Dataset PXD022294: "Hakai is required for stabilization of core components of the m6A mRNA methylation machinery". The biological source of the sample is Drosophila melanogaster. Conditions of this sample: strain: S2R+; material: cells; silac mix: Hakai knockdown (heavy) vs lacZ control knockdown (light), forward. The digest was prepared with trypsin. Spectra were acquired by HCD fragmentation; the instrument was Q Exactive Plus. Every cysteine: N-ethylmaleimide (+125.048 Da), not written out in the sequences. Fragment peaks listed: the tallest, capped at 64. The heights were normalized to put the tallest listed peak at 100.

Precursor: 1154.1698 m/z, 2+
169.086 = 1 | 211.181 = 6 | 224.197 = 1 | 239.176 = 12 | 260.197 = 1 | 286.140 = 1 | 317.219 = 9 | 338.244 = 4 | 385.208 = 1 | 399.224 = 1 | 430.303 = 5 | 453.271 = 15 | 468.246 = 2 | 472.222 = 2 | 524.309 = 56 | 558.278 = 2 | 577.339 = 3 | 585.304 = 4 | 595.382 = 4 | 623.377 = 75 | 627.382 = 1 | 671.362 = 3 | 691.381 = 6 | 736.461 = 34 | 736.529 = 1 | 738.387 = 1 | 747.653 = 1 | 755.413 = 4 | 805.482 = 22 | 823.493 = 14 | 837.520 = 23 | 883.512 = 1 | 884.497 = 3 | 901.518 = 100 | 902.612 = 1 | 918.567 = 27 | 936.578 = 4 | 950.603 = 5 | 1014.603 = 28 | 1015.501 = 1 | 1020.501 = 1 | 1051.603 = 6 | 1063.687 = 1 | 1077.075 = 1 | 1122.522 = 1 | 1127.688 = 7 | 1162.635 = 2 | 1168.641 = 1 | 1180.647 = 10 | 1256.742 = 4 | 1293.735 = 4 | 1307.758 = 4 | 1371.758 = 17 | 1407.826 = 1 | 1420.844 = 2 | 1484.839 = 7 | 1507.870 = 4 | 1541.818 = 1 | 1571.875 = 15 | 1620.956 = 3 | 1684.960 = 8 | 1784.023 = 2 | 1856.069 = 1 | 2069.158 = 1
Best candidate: [+26.0157]-IVVDAVLSLDELLPLNM[+15.9949]IGIK
Estimated confidence: probable
Modifications: an acetaldehyde adduct on the N-terminus and oxidation on M17
Monoisotopic mass: 2306.3171 Da
Precursor mass error: +3.4 ppm
Share of listed intensity explained: 95%
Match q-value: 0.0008
Protein match: T-complex protein 1 subunit eta (CCT7, Q9VHL2)
Organism: Drosophila melanogaster
Measured neutral mass: 2306.325 Da
What each peak is: 211.181: a2 | 239.176: b2 | 260.197: y2 | 286.140: internal-VDA | 317.219: y3 | 338.244: b3 | 385.208: internal-VVDA | 399.224: internal-DAVL | 430.303: y4 | 453.271: b4 | 472.222: internal-PLNM[+15.9949] | 524.309: b5 | 577.339: y5 | 585.304: internal-PLNM[+15.9949]I | 595.382: a6 | 623.377: b6 | 627.382: y6-CH4SO | 691.381: y6 | 736.461: b7 | 805.482: b8-H2O | 823.493: b8 | 837.520: y8-CH4SO | 883.512: y16-H2O 2+ | 884.497: y8-NH3 | 901.518: y8 | 918.567: b9-H2O | 936.578: b9 | 950.603: y9-CH4SO | 1014.603: y9 | 1051.603: b10 | 1063.687: y10-CH4SO | 1127.688: y10 | 1162.635: b11-H2O | 1180.647: b11 | 1293.735: b12 | 1307.758: y12-CH4SO | 1371.758: y12 | 1420.844: y13-CH4SO | 1484.839: y13 | 1507.870: y14-CH4SO | 1571.875: y14 | 1620.956: y15-CH4SO | 1684.960: y15 | 1784.023: y16 | 2069.158: y19